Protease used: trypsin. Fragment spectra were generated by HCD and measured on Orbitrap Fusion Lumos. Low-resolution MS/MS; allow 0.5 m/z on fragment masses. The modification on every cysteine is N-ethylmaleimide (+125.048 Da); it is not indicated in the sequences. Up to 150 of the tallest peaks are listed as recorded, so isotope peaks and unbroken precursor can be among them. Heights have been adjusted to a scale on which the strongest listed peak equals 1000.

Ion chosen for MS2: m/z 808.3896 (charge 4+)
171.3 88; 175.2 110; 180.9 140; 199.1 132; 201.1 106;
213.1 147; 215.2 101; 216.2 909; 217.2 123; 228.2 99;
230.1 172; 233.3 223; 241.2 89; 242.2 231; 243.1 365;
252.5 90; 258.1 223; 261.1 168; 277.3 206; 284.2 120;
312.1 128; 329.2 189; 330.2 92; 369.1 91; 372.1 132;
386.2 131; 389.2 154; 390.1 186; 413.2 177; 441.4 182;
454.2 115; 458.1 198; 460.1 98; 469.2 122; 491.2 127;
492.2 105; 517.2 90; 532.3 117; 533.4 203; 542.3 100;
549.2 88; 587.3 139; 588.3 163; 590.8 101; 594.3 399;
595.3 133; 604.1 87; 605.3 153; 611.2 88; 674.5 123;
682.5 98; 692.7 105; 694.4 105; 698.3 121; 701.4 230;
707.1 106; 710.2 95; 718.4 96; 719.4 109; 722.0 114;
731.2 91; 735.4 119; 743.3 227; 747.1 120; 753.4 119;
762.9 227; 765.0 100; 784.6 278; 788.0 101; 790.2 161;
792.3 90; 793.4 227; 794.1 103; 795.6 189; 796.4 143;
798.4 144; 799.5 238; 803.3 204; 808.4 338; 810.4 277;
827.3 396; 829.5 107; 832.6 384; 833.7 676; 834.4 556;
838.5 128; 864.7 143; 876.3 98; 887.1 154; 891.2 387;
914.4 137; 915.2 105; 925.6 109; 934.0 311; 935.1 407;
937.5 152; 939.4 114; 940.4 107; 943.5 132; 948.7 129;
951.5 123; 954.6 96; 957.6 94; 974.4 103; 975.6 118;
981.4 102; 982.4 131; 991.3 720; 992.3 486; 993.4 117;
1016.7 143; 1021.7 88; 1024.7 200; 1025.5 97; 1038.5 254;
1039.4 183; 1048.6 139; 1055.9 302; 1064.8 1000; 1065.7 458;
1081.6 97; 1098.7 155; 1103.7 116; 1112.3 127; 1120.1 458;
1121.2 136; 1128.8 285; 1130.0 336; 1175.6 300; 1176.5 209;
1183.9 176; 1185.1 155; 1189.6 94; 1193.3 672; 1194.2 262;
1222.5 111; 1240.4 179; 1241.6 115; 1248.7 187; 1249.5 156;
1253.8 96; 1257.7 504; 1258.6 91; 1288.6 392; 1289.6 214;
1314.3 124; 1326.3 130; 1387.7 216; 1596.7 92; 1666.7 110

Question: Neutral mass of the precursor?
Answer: First m/z − 1.00728, then × 4: 3229.529 Da.

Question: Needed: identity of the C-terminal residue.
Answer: Arginine [R].

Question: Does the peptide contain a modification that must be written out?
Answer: No modifications to list.

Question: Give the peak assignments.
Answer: 175.2 y1 +R, 594.3 y6, 810.4 y8 +TD, 1038.5 y9 +C, 1175.6 y10 +H, 1288.6 y11 +L, 798.4 y14++ +AHV, 1666.7 y15 +A, 833.7 y15++, 934.0 y17++ +SI, 991.3 y18++ +N, 1064.8 y19++ +F, 1128.8 y20++ +Q, 1193.3 y21++ +E, 216.2 b2 +TN, 329.2 b3 +L, 458.1 b4 +E, 605.3 b5 +F, 718.4 b6 +L, 228.2 y2-H2O, 793.4 y8-NH3, 199.1 b2-NH3, 587.3 b5-H2O, 701.4 b6-NH3, 829.5 b7-NH3, 595.3 y6 iso1, 1039.4 y9 iso1, 1176.5 y10 iso1, 1289.6 y11 iso1

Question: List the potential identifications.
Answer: TNLEFLQEQFNSIAAHVLHCTDSGFGAR [very high, 99%]

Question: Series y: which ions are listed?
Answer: y1, y6, y8, y9, y10, y11, y14, y15, y17, y18, y19, y20 and y21.

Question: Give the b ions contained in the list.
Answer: b2, b3, b4, b5 and b6.